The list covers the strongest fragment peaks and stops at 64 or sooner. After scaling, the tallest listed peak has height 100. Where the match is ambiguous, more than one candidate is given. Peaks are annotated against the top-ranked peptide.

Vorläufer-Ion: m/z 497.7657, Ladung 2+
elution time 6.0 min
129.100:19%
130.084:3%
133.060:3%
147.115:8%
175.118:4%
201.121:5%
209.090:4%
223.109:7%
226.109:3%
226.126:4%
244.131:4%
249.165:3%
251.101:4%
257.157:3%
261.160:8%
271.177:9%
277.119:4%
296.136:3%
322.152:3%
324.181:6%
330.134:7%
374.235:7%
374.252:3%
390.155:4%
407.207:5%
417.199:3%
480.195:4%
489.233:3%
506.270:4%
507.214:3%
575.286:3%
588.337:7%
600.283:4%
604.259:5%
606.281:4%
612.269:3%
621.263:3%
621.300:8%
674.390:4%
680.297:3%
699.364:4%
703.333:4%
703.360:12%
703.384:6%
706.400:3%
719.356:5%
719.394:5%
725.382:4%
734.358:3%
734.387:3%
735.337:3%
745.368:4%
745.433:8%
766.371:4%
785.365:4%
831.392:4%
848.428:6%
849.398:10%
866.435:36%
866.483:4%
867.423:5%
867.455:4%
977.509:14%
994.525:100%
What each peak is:
m/z 866.435: y7
m/z 703.360: y6
m/z 849.398: y7-NH3
m/z 147.115: y1
m/z 621.300: b5
m/z 261.160: y2
m/z 374.235: y3
m/z 588.337: y5
m/z 330.134: internal DVD
m/z 848.428: b7
m/z 604.259: b5-NH3
m/z 244.131: y2-NH3
m/z 831.392: b7-NH3
m/z 506.270: b4
m/z 734.358: b6
m/z 130.084: y1-NH3
m/z 489.233: b4-NH3
Leading candidate: KYDVDLNK
Confidence: 99%
Modified residues: none
Precursor error: +3.8 ppm
Share of listed intensity explained: 30%
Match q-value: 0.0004

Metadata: The sample derives from Strongyloides stercoralis. Recorded for this sample: material: infective third-stage larvae (iL3); time: 3 days agar plate culture; extract: RapiGest SF in TEAB lysate, tryptic digest. The digestion used trypsin. Acquired on TripleTOF 5600.